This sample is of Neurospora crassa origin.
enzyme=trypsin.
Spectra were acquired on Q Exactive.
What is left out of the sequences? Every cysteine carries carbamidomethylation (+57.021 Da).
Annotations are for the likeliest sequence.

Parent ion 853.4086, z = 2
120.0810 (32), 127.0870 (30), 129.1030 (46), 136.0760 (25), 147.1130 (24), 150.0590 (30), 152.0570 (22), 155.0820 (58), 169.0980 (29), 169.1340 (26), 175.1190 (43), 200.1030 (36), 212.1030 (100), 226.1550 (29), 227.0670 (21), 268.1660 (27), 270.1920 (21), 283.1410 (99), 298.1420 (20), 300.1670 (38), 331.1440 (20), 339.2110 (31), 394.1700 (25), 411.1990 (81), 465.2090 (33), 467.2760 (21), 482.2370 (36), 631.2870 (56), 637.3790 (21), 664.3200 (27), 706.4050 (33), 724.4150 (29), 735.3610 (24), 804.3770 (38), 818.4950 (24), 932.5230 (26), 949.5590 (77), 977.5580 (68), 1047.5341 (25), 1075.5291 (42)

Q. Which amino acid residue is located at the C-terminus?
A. Residue: methionine (M).

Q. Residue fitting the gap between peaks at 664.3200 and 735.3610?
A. Peak-to-peak difference 71.0410; matches alanine (A), residue mass 71.0371.

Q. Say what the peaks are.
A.
mz,ion
150.06,y1
631.29,y6
270.19,b2
664.32,b5
735.36,b6
1075.53,b10
331.14,y3-H2O
339.21,b3-H3PO4
467.28,b4-H3PO4
637.38,b6-H3PO4
724.42,b7-H3PO4
804.38,b7-H2O
977.56,b10-H3PO4
1047.53,a10
283.14,int. PNA
411.20,int. PNAQ
482.24,int. PNAQA

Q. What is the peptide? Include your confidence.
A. RLS[+79.9663]QVASPGVPNAQAM
P(correct): 99%

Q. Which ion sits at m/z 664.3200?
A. The ion at m/z 664.3200 is b5, corresponding to the first 5 residues (RLSQV), charge 1+.

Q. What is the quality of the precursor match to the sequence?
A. Referenced to the computed m/z of 853.4082, the error is +0.5 ppm.

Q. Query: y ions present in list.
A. y1 and y6.